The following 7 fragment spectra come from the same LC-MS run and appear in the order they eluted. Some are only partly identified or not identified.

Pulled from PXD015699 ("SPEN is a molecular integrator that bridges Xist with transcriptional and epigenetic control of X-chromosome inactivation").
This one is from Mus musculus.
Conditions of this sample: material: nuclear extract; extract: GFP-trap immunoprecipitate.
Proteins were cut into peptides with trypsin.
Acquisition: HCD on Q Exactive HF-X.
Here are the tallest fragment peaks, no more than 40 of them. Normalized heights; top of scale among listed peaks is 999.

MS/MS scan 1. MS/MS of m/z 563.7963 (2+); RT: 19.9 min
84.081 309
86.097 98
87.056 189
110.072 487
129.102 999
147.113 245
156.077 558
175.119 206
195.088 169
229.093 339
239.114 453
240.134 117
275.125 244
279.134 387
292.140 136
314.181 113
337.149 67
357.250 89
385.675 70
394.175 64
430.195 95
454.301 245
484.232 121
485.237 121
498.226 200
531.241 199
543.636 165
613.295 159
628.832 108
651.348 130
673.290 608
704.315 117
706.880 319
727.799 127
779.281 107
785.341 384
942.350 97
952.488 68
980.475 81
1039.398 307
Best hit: RESGENPPLK - 0.90
Matched intensity: 34%
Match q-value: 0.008
Observed mass: 1125.578 Da
Identified fragments:
84.08 K-NH3 immonium
86.10 L/I immonium
87.06 N immonium
129.10 y1-H2O
147.11 y1
337.15 b6^2+
357.25 y3
385.68 b7^2+
454.30 y4
673.29 b6
952.49 a9
980.48 b9

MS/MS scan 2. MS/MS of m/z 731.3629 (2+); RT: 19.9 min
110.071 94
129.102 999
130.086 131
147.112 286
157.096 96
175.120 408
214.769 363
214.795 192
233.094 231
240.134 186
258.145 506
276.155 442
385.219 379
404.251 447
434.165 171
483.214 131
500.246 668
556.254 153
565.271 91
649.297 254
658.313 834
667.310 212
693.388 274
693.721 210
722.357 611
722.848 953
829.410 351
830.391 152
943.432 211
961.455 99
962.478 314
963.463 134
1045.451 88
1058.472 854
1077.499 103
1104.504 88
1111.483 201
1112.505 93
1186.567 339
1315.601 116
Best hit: RLDDTVENDKEK - 0.99
Matched intensity: 72%
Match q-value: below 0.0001
Observed mass: 1460.711 Da
Identified fragments:
129.10 y1-H2O
130.09 y1-NH3
147.11 y1
258.15 y2-H2O
276.16 y2
385.22 b3
404.25 y3
483.21 b4-NH3
500.25 b4
649.30 b11-H2O^2+
658.31 b11^2+
722.36 prec-H2O^2+
722.85 prec-NH3^2+
829.41 b7
943.43 b8
962.48 y8
1058.47 b9
1077.50 y9
1186.57 b10
1315.60 b11

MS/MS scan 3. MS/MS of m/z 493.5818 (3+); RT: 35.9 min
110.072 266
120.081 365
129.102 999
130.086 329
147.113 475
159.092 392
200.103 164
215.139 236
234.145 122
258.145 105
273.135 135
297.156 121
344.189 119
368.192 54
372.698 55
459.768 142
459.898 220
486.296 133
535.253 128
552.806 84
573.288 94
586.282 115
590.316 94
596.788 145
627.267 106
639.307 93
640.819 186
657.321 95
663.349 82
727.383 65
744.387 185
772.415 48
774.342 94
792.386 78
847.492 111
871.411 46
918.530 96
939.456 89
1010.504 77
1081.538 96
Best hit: TPAQAAFEKMQEK - 0.99
Matched intensity: 53%
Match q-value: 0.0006
Observed mass: 1477.724 Da
Identified fragments:
120.08 F immonium
129.10 y1-H2O
130.09 y1-NH3
147.11 y1
258.15 y2-H2O
297.16 int PAQ
368.19 int PAQA
459.90 y12^3+
535.25 y4
596.79 y10-NH3^2+
640.82 y11^2+
663.35 y5
792.39 y6
939.46 y7
1010.50 y8
1081.54 y9
Probably co-isolated: QQTDIAVNWAGGLHHAKK (4+), giving b5 586.28, b6 657.32, y8 847.49, y9 918.53

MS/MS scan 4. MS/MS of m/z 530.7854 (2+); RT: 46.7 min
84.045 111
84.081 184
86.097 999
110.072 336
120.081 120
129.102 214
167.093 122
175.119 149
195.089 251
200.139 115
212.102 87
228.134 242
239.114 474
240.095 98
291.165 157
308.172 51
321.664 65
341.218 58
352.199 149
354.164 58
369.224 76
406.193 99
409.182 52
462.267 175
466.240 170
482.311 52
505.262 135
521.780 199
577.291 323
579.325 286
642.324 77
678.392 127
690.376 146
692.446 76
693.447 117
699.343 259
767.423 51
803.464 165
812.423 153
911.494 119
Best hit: QELIDSISR - 0.99
Matched intensity: 35%
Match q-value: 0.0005
Observed mass: 1059.556 Da
Identified fragments:
84.05 E-H2O immonium
86.10 L/I immonium
175.12 y1
240.10 b2-H2O
354.16 b3-NH3
462.27 y4
521.78 prec-H2O^2+
577.29 y5
690.38 y6
803.46 y7

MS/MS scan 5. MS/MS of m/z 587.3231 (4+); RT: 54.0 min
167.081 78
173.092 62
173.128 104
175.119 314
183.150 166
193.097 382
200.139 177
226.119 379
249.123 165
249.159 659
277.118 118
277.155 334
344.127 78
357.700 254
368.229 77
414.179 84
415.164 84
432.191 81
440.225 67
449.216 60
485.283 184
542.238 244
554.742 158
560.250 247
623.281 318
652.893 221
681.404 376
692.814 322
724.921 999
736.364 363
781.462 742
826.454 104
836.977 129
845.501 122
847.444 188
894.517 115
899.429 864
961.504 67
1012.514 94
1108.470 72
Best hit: QMTAQPQLSGPVIRQPPTLQR - 0.90
Matched intensity: 37%
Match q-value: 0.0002
Observed mass: 2345.263 Da
Identified fragments:
175.12 y1
344.13 b3-NH3
414.18 b4-H2O
415.16 b4-NH3
432.19 b4
542.24 b5-H2O
560.25 b5
652.89 y11^2+
681.40 y12^2+
724.92 y13^2+
781.46 y14^2+
836.98 y15-NH3^2+

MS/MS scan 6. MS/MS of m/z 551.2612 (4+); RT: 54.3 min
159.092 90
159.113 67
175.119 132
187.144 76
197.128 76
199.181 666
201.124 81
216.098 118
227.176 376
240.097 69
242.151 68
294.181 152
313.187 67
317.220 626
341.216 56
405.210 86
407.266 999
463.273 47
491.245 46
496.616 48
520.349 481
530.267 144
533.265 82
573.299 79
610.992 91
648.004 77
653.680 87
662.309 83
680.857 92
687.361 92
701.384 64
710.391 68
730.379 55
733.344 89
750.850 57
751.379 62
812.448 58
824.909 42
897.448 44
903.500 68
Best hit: QLALEQLDEQDGEAEQSNGK - 0.90
Matched intensity: 8%
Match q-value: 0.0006
Observed mass: 2201.016 Da
Identified fragments:
242.15 b2
313.19 b3
405.21 y4
533.27 y5
662.31 y6
733.34 y7

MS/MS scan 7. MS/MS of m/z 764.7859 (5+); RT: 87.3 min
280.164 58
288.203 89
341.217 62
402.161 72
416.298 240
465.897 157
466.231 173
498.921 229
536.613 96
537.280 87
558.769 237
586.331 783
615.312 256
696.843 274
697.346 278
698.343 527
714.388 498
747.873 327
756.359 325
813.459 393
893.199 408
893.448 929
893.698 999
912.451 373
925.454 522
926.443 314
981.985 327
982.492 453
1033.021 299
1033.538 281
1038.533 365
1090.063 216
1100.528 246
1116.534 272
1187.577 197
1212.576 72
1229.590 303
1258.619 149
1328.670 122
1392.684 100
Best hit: SYPSLTTKVEESGEHVILGTGELYLDCVMHDLRK - 0.60
Observed mass: 3818.893 Da
Identified fragments:
416.30 y3
558.77 y9^2+
615.31 y10^2+
696.84 y11^2+
697.35 y11^2+ isotope
925.45 y16^2+
981.99 y17^2+
982.49 y17^2+ isotope
1038.53 y18^2+
1116.53 y9
1212.58 y10-NH3
1392.68 y11